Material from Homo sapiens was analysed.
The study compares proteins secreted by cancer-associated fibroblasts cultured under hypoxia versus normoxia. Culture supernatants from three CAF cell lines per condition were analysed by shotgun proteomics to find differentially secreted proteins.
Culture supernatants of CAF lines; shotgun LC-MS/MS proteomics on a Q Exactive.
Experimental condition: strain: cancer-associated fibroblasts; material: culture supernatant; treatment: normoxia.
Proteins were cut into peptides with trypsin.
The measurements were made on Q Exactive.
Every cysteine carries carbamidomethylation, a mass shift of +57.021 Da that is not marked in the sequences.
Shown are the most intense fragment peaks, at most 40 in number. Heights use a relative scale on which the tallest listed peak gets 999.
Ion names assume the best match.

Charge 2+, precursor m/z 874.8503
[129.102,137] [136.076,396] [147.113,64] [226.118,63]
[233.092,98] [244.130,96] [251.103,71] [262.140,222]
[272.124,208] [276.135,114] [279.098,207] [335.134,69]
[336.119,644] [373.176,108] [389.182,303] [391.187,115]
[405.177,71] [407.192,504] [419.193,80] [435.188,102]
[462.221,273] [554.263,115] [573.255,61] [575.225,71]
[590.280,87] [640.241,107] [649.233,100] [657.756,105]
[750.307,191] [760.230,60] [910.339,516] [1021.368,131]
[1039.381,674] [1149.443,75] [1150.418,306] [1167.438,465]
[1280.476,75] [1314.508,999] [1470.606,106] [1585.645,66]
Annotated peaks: 272.12 = b3+; 1039.38 = b12+; 1021.37 = b12-H2O+; 244.13 = a3+; 136.08 = immonium Y
Matches:
#1 DGVGGSGAM(+15.99)GSM(+15.99)DEAGYR (prob. 60%)
#2 anything else (prob. 40%)
Precursor neutral mass: 1747.686 Da